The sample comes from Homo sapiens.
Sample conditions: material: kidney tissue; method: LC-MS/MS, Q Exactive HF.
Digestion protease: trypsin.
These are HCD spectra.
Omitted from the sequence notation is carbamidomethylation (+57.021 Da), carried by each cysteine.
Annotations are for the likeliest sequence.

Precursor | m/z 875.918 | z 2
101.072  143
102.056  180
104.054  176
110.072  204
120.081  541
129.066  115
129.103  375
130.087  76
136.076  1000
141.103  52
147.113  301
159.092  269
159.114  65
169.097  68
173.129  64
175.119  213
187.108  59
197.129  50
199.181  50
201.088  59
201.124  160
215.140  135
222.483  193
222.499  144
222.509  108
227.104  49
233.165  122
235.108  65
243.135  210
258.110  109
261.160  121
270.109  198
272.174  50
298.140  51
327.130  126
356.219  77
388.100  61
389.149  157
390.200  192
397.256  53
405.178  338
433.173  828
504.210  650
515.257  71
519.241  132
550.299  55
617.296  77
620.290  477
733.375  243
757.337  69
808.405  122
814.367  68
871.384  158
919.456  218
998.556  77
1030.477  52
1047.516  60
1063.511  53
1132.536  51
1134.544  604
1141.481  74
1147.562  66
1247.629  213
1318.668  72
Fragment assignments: 147.113 is y1 | 390.200 is y3 | 519.241 is y4 | 620.290 is y5 | 733.375 is y6 | 919.456 is y7 | 1047.516 is y8 | 1134.544 is y9 | 1247.629 is y10 | 1318.668 is y11 | 270.109 is b3 | 433.173 is b4 | 504.210 is b5 | 617.296 is b6 | 129.103 is y1-H2O | 130.087 is y1-NH3 | 515.257 is y8-H2O++ | 405.178 is a4 | 173.129 is int(LS-CO) | 197.129 is int(IT-H2O) | 201.124 is int(LS) | 215.140 is int(IT) | 235.108 is int(AY) | 101.072 is imm. Q | 102.056 is imm. E | 136.076 is imm. Y | 159.092 is imm. W
Suggested sequence: (-17.03)-QSAYALSQWITENEK (prob. 0.99)
Bonds covered: 11 of 14; Source protein: Interferon-induced helicase C domain-containing protein 1 (IFIH1, Q9BYX4); Residues: 729-743; Observed mass: 1749.821 Da